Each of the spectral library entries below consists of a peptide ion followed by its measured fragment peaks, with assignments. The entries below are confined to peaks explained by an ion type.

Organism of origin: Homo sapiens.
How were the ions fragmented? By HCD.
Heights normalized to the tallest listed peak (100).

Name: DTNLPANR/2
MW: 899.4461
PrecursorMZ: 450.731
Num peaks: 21
175.119 2 y1
189.088 10 a2
199.072 5 b2-H2O
200.140 7 int. NL-CO
216.099 2 int. TN
217.083 10 b2
228.134 3 int. NL
229.130 3 y4++
303.131 2 a3
313.115 13 b3-H2O
331.125 28 b3
360.200 4 y3
416.214 6 a4
426.199 2 b4-H2O
440.227 2 y4-NH3
441.727 2 prec-H2O++
444.210 8 b4
457.253 100 y4
570.338 12 y5
667.355 5 y6-NH3
684.381 21 y6
Probability correct: 99%

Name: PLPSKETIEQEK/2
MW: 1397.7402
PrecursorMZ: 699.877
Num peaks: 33
101.071 5 imm(Q)
102.055 2 imm(E)
129.103 19 y1-H2O
130.086 4 y1-NH3
147.113 8 y1
157.097 3 int. PS-CO
183.149 51 a2
185.093 5 int. PS
211.144 22 b2
216.134 4 int. SK
258.145 3 y2-H2O
276.155 3 y2
313.187 7 int. PSK
386.204 2 y3-H2O
387.189 2 y3-NH3
404.215 3 y3
442.230 5 int. PSKE
502.767 7 y8++
533.257 6 y4
543.276 2 int. PSKET
546.284 9 y9++
585.801 9 y10-H2O++
594.809 100 y10++
646.341 8 y5
651.350 9 y11++
656.362 2 int. PSKETI
747.388 11 y6
876.430 16 y7
1004.528 7 y8
1091.556 11 y9
1170.594 3 y10-H2O
1171.583 3 y10-NH3
1188.612 50 y10
Probability correct: 99%

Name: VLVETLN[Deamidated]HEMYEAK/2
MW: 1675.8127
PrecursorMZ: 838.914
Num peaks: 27
102.055 8 imm(E)
110.072 7 imm(H)
129.102 23 y1-H2O
130.086 7 y1-NH3
136.076 9 imm(Y)
147.112 23 y1
185.165 81 a2
201.124 10 y2-NH3
213.160 100 b2
218.149 28 y2
229.118 17 int. VE
312.228 20 b3
329.177 6 y3-H2O
330.164 9 y3-NH3
510.250 8 y4
511.715 8 y8++
524.305 7 b5-H2O
674.295 7 y11-H2O++
683.301 5 y11++
732.840 17 y12++
770.331 9 y6
907.396 36 y7
1022.423 49 y8
1236.545 31 y10
1347.568 9 y11-H2O
1365.576 22 y11
1464.651 16 y12
Probability correct: 99%

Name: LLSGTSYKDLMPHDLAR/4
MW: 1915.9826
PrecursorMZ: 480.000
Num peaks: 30
136.076 20 imm(Y)
145.062 4 int. SG
158.093 8 y1-NH3
173.129 7 int. LS-CO
175.119 30 y1
199.181 43 a2
201.124 14 int. LS
227.176 10 b2
229.119 10 y4-NH3++
235.120 13 int. PH
253.093 5 int. HD
306.167 29 y5++
350.147 3 int. PHD
354.693 39 y6++
359.240 29 y3
366.180 9 int. HDL
474.268 42 y4
483.257 9 b9++
488.256 20 int. KDLM
534.270 3 y9++
564.276 3 y15+++
598.322 10 y10++
611.329 26 y5
691.344 3 y6-NH3
708.380 100 y6
723.354 3 y12++
839.426 20 y7
952.507 10 y8
965.485 3 b9
1067.534 20 y9
Probability correct: 90%

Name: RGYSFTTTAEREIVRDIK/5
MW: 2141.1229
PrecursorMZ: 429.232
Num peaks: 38
120.081 100 imm(F)
129.102 14 y1-H2O
130.086 21 y1-NH3
136.076 11 imm(Y)
147.113 16 y1
175.108 12 int. TT-CO
185.092 4 int. TT-H2O
197.104 2 b2-NH3
203.103 5 int. TT
214.130 9 b2
242.186 3 y2-H2O
260.197 28 y2
349.198 12 a3
377.193 19 b3
425.630 8 prec-H2O^5
425.830 10 prec-NH3^5
426.030 5 prec-NH3^5 isotope
426.229 2 prec-NH3^5 2nd isotope
436.230 16 a4
443.921 8 y11+++
446.214 18 b4-H2O
464.225 47 b4
477.603 7 y12+++
511.287 3 y13+++
511.621 4 y13+++ isotope
514.816 3 y8++
583.299 11 a5
606.337 4 y10-NH3++
611.293 12 b5
614.855 19 y10++
628.325 2 b16+++
656.373 5 y11-H2O++
656.867 7 y11-NH3++
665.378 37 y11++
706.895 3 y12-H2O++
707.390 3 y12-NH3++
715.902 16 y12++
766.426 5 y13++
Probability correct: 99%